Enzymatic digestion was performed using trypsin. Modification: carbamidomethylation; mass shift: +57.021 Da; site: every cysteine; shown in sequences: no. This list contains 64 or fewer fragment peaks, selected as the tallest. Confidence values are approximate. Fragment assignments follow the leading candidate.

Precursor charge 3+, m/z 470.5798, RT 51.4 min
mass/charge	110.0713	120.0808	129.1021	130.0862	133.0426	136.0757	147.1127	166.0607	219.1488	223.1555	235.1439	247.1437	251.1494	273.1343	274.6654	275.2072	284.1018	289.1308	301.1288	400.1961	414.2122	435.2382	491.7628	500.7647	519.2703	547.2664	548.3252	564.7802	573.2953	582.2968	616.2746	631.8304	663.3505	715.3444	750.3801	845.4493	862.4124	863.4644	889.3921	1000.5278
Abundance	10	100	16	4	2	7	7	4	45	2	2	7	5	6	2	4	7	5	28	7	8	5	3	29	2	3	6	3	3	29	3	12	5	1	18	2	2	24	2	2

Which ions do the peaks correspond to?
147.1127 = y1 +K, 275.2072 = y2 +K, 435.2382 = y3 +C, 548.3252 = y4 +L, 274.6654 = y4^2, 663.3505 = y5 +D, 750.3801 = y6 +S, 863.4644 = y7 +L, 1000.5278 = y8 +H, 500.7647 = y8^2, 582.2968 = y9^2 +Y, 631.8304 = y10^2 +V, 247.1437 = b2 +FV, 547.2664 = b4 +YH, 862.4124 = b7 +LSD, 129.1021 = y1-H2O, 130.0862 = y1-NH3, 845.4493 = y7-H2O, 491.7628 = y8-H2O^2, 573.2953 = y9-H2O^2, 219.1488 = a2, 519.2703 = a4, 223.1555 = int HL-CO, 251.1494 = int HL, 273.1343 = int YH-CO, 289.1308 = int CK, 301.1288 = int YH, 400.1961 = int VYH, 414.2122 = int YHL, 110.0713 = immonium H, 120.0808 = immonium F, 133.0426 = immonium C(cam), 136.0757 = immonium Y

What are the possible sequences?
FVYHLSDLCKK
Chance of being right: 99%

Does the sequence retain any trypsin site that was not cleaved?
1 found, after K10.

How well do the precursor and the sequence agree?
+0.2 ppm, based on a calculated m/z of 470.5797.

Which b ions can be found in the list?
b2, b4 and b7.